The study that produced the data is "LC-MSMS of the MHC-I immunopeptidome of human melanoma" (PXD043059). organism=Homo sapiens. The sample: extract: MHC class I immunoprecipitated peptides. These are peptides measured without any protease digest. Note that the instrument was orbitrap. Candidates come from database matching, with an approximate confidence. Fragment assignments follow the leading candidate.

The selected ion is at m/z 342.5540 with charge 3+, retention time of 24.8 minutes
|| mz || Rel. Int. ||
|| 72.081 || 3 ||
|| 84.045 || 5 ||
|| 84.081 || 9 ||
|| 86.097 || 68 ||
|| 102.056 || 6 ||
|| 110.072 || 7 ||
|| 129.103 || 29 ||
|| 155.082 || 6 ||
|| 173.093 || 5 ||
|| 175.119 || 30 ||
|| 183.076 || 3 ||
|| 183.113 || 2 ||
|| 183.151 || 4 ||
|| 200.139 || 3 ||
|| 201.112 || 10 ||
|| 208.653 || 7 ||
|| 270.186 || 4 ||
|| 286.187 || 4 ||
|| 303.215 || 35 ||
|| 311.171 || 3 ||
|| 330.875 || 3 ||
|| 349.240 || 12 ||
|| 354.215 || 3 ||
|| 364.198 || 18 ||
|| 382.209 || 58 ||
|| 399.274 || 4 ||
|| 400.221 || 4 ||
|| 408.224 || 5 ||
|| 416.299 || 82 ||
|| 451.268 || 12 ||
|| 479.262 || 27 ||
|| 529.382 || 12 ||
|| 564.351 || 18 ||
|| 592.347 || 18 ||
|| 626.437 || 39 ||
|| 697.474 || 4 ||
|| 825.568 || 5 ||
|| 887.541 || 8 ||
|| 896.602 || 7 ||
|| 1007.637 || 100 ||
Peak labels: 84.05 [imm E-H2O]; 84.08 [imm K-NH3]; 86.10 [imm L/I]; 102.06 [a1]; 173.09 [a2]; 175.12 [y1]; 183.08 [b2-H2O]; 200.14 [y3-NH3²⁺]; 208.65 [y3²⁺]; 286.19 [y2-NH3]; 303.22 [y2]; 311.17 [b3-H2O]; 349.24 [y6²⁺]; 382.21 [b4-H2O]; 399.27 [y3-NH3]; 400.22 [b4]; 416.30 [y3]; 479.26 [b5-H2O]; 529.38 [y4]; 592.35 [b6-H2O]; 626.44 [y5]; 697.47 [y6]; 825.57 [y7]; 896.60 [y8]
Assignment: EAKAPILKR
Match confidence: firm, 99%
Also possible: none close
Modified residues: none | Molecular formula: C46H84N14O12 | Theoretical neutral mass: 1024.6393 Da | Precursor error: +0.8 ppm | Taxon: Homo sapiens